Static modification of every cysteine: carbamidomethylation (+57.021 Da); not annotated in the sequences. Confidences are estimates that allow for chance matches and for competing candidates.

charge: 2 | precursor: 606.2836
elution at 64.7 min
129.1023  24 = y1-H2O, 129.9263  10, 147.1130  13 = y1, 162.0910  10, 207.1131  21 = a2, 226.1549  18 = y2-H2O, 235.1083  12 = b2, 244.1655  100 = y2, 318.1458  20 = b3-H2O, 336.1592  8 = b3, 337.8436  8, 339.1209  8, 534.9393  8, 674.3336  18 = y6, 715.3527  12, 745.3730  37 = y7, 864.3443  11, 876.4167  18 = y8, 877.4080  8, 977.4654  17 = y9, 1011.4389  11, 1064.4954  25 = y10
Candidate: FSTMADSLDPK
Chance of being right: 0.99
Lower-ranked matches: none in contention
Modifications: none | Formula: C52H82N12O19S | Calculated mass: 1210.5540 Da | Mass error: -1.1 ppm | Share of listed intensity explained: 79% | Backbone bonds with an ion: 7 of 10 | From protein: Uncharacterized protein (RvY_16685-1, A0A1D1W3N8) | Protein positions: 386-396 | Organism: Ramazzottius varieornatus

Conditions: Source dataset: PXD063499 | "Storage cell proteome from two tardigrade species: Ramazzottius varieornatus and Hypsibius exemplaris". The study covers Ramazzottius varieornatus and Hypsibius exemplaris. Experimental condition: material: storage cells; treatment: starved 48 h. Protease: trypsin. For these measurements the instrument was Orbitrap Exploris 480 and fragmentation was done by HCD.